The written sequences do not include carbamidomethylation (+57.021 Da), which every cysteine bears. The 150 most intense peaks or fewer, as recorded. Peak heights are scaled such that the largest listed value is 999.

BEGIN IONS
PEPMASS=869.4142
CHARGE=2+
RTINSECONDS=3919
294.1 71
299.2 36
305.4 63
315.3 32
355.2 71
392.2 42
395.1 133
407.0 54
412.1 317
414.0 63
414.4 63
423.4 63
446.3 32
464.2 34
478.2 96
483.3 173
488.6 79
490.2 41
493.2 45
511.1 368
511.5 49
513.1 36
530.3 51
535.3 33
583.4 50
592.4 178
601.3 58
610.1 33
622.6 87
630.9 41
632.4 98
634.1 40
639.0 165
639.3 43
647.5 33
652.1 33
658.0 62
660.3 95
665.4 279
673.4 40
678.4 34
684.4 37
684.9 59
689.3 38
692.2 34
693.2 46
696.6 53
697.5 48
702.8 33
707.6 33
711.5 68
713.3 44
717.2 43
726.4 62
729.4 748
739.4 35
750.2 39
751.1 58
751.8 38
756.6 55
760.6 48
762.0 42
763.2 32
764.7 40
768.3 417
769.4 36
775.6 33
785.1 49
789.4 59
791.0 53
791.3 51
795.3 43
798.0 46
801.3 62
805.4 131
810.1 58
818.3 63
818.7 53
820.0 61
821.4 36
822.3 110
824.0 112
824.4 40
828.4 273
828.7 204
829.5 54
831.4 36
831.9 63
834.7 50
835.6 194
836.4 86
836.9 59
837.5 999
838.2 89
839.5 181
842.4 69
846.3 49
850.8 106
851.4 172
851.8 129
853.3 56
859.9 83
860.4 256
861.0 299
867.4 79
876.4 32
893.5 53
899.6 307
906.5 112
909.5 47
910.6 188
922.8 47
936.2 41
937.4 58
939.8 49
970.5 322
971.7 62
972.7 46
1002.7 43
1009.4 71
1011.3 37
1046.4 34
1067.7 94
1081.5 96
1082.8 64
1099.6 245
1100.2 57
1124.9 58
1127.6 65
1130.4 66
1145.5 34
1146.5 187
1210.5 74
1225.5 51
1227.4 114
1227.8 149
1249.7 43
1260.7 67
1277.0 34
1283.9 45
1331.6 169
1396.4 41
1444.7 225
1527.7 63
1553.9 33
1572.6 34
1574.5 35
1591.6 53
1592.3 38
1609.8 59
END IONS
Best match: [Gln->pyro-Glu]-QNEGVQEAAVHNALM[Oxidation]K
Posterior probability: 99%
Mods: cyclisation to pyroglutamate on the N-terminus and oxidation on M15 | Chemical formula: C72H116N22O26S | Calculated mass: 1736.8152 Da | Error: -0.8 ppm | Matched intensity: 40% | Bonds covered: 12 of 15 | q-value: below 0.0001 | Protein match: Clathrin heavy chain (AB1Y20_005212, A0AB34J4Q6) | Taxon: Prymnesium parvum | Measured neutral mass: 1736.814 Da | Order taken from the database: Q1-E3, M15-K16
Peaks accounted for: 294.1 [y2], 478.2 [y4], 592.4 [y5], 729.4 [y6], 828.4 [y7], 899.6 [y8], 970.5 [y9], 1099.6 [y10], 1227.8 [y11], 355.2 [b3], 412.1 [b4], 511.1 [b5], 639.3 [b6], 768.3 [b7], 839.5 [b8], 910.6 [b9], 1009.4 [b10], 1146.5 [b11], 1260.7 [b12], 1331.6 [b13], 1444.7 [b14], 1081.5 [y10-H2O], 395.1 [b4-NH3], 493.2 [b5-H2O], 750.2 [b7-H2O], 821.4 [b8-H2O], 822.3 [b8-NH3], 483.3 [a5], 860.4 [parent-H2O++], 769.4 [b7 M+1]

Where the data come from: The specimen is from Prymnesium parvum. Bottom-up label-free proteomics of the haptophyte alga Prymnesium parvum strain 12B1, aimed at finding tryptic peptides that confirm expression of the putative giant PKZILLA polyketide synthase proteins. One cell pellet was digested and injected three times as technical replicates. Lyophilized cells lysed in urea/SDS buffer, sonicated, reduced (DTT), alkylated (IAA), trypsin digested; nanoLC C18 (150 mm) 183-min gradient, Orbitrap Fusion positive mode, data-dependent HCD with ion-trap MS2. Conditions of this sample: strain: 12B1; material: lyophilized cell pellet; extract: tryptic peptides (urea/SDS lysate). Digestion: trypsin. Mass spectrometer: Orbitrap Fusion. Fragmentation method: CID. Fragment tolerance: 0.5 m/z.